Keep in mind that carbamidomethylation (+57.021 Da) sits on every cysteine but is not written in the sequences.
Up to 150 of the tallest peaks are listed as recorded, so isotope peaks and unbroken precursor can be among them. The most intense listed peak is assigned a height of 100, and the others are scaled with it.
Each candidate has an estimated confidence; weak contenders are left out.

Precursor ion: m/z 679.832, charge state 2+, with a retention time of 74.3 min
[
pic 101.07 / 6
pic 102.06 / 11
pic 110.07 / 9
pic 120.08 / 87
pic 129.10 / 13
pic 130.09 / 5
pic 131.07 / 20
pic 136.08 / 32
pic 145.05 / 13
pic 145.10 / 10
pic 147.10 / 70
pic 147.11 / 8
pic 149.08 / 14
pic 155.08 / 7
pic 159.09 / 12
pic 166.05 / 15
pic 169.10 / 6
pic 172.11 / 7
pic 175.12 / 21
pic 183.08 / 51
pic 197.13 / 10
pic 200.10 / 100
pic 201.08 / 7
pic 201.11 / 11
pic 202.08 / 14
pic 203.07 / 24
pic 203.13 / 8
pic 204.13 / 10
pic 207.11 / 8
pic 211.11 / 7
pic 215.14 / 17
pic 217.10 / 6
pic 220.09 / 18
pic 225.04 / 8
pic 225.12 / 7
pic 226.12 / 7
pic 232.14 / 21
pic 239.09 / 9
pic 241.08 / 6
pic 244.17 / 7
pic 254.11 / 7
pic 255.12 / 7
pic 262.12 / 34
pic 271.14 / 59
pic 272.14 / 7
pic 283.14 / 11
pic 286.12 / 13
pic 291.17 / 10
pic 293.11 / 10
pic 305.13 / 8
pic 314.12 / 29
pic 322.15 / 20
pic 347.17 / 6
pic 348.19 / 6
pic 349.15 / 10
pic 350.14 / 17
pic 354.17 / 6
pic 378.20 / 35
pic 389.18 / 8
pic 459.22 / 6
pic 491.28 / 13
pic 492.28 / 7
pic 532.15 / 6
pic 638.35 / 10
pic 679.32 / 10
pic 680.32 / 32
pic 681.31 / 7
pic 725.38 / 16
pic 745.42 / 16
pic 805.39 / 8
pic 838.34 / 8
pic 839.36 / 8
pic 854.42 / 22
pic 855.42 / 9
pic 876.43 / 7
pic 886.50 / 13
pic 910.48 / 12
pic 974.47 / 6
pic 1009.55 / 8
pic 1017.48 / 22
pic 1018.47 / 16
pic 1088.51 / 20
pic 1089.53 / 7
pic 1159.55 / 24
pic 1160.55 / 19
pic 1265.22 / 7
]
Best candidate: AQAAYESFLSSGK, 0.99
Modifications: none
Elemental formula: C60H91N15O21
Bonds covered: 11 of 12
Source protein: MYND-type domain-containing protein (CHLRE_02g087000v5, A0A2K3E0Z5)
Organism: Chlamydomonas reinhardtii
Assignments: 101.07 Q immonium, 102.06 E immonium, 120.08 F immonium, 129.10 y1-H2O, 130.09 y1-NH3, 136.08 Y immonium, 147.11 y1, 172.11 a2, 183.08 b2-NH3, 200.10 b2, 201.11 b2 iso1, 204.13 y2, 254.11 b3-NH3, 271.14 b3, 272.14 b3 iso1, 291.17 y3, 293.11 int. YE, 378.20 y4, 491.28 y5, 492.28 y5 iso1, 638.35 y6, 725.38 y7, 854.42 y8, 1017.48 y9, 1088.51 y10, 1159.55 y11, 1160.55 y11 iso1

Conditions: The sample was taken from Chlamydomonas reinhardtii. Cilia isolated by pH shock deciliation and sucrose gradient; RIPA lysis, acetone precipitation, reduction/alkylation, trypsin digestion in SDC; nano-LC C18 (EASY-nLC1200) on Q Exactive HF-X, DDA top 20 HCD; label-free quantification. Recorded for this sample: strain: 21gr (CC-1690, mt+); genotype: wild type; material: cilia. Digestion protease: trypsin. Which fragmentation method? HCD.